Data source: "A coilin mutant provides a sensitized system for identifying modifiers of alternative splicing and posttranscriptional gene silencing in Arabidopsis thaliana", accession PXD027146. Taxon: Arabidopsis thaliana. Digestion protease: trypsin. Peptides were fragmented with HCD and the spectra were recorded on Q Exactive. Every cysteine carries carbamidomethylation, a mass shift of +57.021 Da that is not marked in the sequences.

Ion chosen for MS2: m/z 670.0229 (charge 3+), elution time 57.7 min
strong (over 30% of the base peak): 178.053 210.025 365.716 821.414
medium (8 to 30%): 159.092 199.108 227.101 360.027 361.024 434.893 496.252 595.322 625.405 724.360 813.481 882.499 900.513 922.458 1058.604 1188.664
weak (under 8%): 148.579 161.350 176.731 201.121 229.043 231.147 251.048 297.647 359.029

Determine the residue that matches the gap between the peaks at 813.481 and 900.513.
The peaks are 87.032 apart, matching serine (S) with residue mass 87.032.

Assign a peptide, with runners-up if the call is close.
RLIELTSSWTPEVSSFR
Confidence: near certain, 99%

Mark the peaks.
y4 496.252, y5 595.322, y6 724.360, y7 821.414, y8 922.458, b5 625.405, b7 813.481, b8 900.513, b8-H2O 882.499, int(TP) 199.108, int(PE) 227.101, immonium W 159.092

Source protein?
Coilin (COIL, Q8RWK8), residues 429 to 445.